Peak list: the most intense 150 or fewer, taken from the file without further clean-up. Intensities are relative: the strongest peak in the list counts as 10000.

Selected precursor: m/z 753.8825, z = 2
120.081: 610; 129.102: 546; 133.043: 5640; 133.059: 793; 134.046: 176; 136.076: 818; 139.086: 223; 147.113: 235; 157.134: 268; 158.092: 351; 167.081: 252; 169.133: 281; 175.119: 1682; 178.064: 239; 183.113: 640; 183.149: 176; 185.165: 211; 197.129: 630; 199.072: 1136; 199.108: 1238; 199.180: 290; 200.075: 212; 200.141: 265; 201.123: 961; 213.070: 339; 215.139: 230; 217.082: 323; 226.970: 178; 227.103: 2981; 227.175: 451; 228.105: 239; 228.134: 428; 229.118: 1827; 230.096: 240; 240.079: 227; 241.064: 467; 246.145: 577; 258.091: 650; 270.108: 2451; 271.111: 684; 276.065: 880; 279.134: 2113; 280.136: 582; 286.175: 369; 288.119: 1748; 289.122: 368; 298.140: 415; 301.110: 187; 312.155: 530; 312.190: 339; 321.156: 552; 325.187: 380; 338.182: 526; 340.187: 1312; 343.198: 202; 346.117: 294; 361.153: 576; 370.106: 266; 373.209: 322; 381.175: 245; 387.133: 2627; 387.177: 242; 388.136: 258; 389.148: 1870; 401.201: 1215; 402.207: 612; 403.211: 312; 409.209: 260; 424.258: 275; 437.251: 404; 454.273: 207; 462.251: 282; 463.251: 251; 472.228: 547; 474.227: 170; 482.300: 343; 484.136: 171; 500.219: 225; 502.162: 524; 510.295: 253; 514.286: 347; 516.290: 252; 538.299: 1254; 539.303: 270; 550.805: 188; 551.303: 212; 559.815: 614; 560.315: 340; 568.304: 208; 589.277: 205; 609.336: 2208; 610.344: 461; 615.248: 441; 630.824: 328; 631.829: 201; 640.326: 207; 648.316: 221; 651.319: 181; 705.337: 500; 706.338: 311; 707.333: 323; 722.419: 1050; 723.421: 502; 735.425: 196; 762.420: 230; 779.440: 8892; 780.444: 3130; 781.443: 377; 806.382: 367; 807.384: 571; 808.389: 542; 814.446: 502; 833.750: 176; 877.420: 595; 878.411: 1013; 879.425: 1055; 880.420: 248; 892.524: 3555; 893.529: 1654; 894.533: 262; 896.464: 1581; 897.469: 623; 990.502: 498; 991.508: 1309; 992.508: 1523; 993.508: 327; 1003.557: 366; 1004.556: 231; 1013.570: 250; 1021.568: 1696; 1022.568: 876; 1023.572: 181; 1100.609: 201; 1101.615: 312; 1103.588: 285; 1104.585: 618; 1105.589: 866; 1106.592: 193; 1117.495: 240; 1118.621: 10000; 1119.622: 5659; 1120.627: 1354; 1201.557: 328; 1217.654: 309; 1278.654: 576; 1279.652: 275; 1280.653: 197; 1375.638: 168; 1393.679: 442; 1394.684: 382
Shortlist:
#1 IDC[Carbamidomethyl]PEIGLATVYR, probability 0.99
Formula: C66H107N17O21S
Theoretical neutral mass: 1505.7548 Da
Intensity explained: 63%
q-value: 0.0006
Residues whose order the peaks leave open: none
Labelled peaks: 133.043 = imm C(cam), 134.046 = imm C(cam) 13C, 136.076 = imm Y, 158.092 = y1-NH3, 175.119 = y1, 199.108 = internal-PE-CO, 201.123 = a2, 227.103 = internal-PE, 228.105 = internal-PE 13C, 229.118 = b2, 230.096 = internal-C[Carbamidomethyl]P-CO, 258.091 = internal-C[Carbamidomethyl]P, 276.065 = internal-DC[Carbamidomethyl], 286.175 = internal-LAT, 321.156 = y2-NH3, 338.182 = y2, 340.187 = internal-PEI, 343.198 = internal-GLAT, 361.153 = a3, 387.133 = internal-C[Carbamidomethyl]PE, 388.136 = internal-C[Carbamidomethyl]PE 13C, 389.148 = b3, 437.251 = y3, 500.219 = internal-C[Carbamidomethyl]PEI, 502.162 = internal-DC[Carbamidomethyl]PE, 510.295 = internal-PEIGL, 538.299 = y4, 539.303 = y4 13C, 550.805 = y10-H2O++, 551.303 = y10-NH3++, 559.815 = y10++, 560.315 = y10++ 13C, 609.336 = y5, 610.344 = y5 13C, 615.248 = b5, 630.824 = y11-H2O++, 722.419 = y6, 723.421 = y6 13C, 762.420 = y7-NH3, 779.440 = y7, 780.444 = y7 13C, 781.443 = y7 13C2, 892.524 = y8, 893.529 = y8 13C, 894.533 = y8 13C2, 1003.557 = y9-H2O, 1004.556 = y9-H2O 13C, 1021.568 = y9, 1022.568 = y9 13C, 1023.572 = y9 13C2, 1100.609 = y10-H2O, 1118.621 = y10, 1119.622 = y10 13C, 1120.627 = y10 13C2, 1278.654 = y11, 1279.652 = y11 13C, 1280.653 = y11 13C2, 1393.679 = y12, 1394.684 = y12 13C

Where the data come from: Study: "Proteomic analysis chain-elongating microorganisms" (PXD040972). Conditions of this sample: organism: Clostridium kluyveri-dominated enrichment culture; material: cell pellet; medium: mineral medium. Proteins were proteolysed with trypsin. Mass spectrometer: Q Exactive. Fragmentation method: HCD.